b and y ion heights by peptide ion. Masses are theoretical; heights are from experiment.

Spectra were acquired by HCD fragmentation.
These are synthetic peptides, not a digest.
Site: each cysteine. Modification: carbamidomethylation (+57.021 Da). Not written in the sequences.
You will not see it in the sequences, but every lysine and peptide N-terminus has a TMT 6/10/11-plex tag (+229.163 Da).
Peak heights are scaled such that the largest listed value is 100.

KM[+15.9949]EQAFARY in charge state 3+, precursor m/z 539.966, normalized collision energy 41
- 755.383 ... 100 "y6"
- 496.286 ... 78 "b4++"
- 531.805 ... 78 "b5++"
- 627.325 ... 78 "y5"
- 182.081 ... 56 "y1"
- 294.218 ... 56 "b1++"
- 556.288 ... 44 "y4"
- 884.426 ... 44 "y7"
- 605.339 ... 33 "b6++"
- 338.182 ... 22 "y2"
- 409.219 ... 22 "y3"
- 432.257 ... 22 "b3++"

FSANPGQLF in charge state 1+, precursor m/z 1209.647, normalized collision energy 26
- 649.351 ... 100 "b4"
- 1044.568 ... 65 "b8"
- 931.484 ... 54 "b7"
- 561.303 ... 18 "y5"
- 535.308 ... 16 "b3"
- 803.425 ... 11 "b6"
- 746.403 ... 7 "b5"
- 377.239 ... 6 "b1"
- 464.271 ... 6 "b2"
- 675.346 ... 5 "y6"
- 833.415 ... 2 "y8"

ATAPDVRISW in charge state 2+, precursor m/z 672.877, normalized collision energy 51
- 402.255 ... 100 "b2"
- 473.292 ... 93 "b3"
- 685.372 ... 87 "b5"
- 301.207 ... 85 "b1"
- 660.383 ... 37 "y5"
- 205.097 ... 29 "y1"
- 292.129 ... 26 "y2"
- 561.314 ... 5 "y4"
- 784.440 ... 4 "b6"
- 570.345 ... 3 "b4"
- 405.213 ... 2 "y3"
- 470.774 ... 2 "b7++"
- 775.410 ... 2 "y6"
- 872.462 ... 2 "y7"
- 943.500 ... 1 "y8"

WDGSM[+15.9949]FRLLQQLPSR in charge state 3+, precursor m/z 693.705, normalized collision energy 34
- 531.276 ... 100 "b2"
- 175.119 ... 75 "y1"
- 359.204 ... 50 "y3"
- 774.919 ... 50 "y13++"
- 600.346 ... 25 "y5"
- 728.405 ... 25 "y6"
- 804.414 ... 25 "b11++"
- 841.489 ... 25 "y7"

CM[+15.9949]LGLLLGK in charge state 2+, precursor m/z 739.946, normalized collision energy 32
- 433.297 ... 100 "y2"
- 546.381 ... 78 "y3"
- 829.571 ... 66 "y6"
- 659.465 ... 59 "y4"
- 390.201 ... 55 "b1"
- 376.276 ... 45 "y1"
- 933.510 ... 34 "b6"
- 820.426 ... 29 "b5"
- 942.655 ... 29 "y7"
- 1046.594 ... 29 "b7"
- 537.236 ... 26 "b2"
- 650.320 ... 25 "b3"
- 772.549 ... 20 "y5"
- 1089.690 ... 10 "y8"
- 1103.615 ... 8 "b8"
- 415.289 ... 3 "y6++"

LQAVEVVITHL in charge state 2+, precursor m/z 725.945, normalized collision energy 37
- 770.461 ... 100 "b5"
- 869.529 ... 99 "b6"
- 968.598 ... 93 "b7"
- 269.161 ... 85 "y2"
- 370.208 ... 39 "y3"
- 1081.682 ... 30 "b8"
- 641.418 ... 27 "b4"
- 542.350 ... 23 "b3"
- 471.313 ... 16 "b2"
- 1182.729 ... 16 "b9"
- 343.254 ... 14 "b1"
- 483.293 ... 5 "y4"
- 660.398 ... 5 "b10++"
- 582.361 ... 4 "y5"
- 132.102 ... 2 "y1"

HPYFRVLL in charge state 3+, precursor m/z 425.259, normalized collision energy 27
- 367.229 ... 100 "b1"
- 454.274 ... 69 "y7++"
- 647.424 ... 48 "y5"
- 810.487 ... 28 "y6"
- 184.118 ... 14 "b1++"
- 571.837 ... 13 "b7++"
- 907.540 ... 9 "y7"
- 132.102 ... 8 "y1"
- 465.761 ... 6 "b5++"
- 515.295 ... 6 "b6++"
- 500.355 ... 5 "y4"
- 245.186 ... 3 "y2"
- 314.176 ... 3 "b3++"
- 232.645 ... 2 "b2++"
- 464.282 ... 1 "b2"
- 627.345 ... 1 "b3"

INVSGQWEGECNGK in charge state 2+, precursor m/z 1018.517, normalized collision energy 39
- 457.297 ... 100 "b2"
- 343.254 ... 66 "b1"
- 893.435 ... 47 "y6"
- 828.478 ... 37 "b6"
- 433.297 ... 36 "y2"
- 556.366 ... 36 "b3"
- 643.398 ... 30 "b4"
- 707.371 ... 30 "y4"
- 376.276 ... 28 "y1"
- 547.340 ... 20 "y3"
- 1022.477 ... 18 "y7"
- 700.419 ... 17 "b5"
- 1208.557 ... 15 "y8"
- 1143.600 ... 11 "b8"
- 1014.557 ... 10 "b7"
- 836.413 ... 9 "y5"
- 1393.637 ... 7 "y10"
- 1480.669 ... 7 "y11"
- 1329.664 ... 4 "b10"
- 1200.621 ... 3 "b9"